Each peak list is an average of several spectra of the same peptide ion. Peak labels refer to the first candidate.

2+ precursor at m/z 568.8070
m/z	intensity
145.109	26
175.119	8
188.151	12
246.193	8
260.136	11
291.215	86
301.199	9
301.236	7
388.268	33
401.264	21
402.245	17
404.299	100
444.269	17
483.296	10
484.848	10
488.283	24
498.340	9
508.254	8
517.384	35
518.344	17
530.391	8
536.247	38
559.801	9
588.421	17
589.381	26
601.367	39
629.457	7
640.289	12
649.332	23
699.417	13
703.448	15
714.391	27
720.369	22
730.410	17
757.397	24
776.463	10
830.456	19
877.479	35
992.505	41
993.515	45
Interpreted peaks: {"intact tag": 145.109, "y1": 175.119, "b1": 260.136, "y4": 488.283, "a3": 508.254, "b3": 536.247, "prec-H2O(2+)": 559.801, "y5": 601.367, "b4": 649.332, "b5": 720.369, "y6": 730.410, "y7": 877.479}
Plausible peptides: {"(+144.10)-DFELAIER": "firm"}
PTMs: an iTRAQ 4-plex tag on the N-terminus; Share of listed intensity explained: 28%; Bond coverage: 6 of 7

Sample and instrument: The sample was sourced from Plasmodium falciparum. The peptide ions were fragmented by HCD.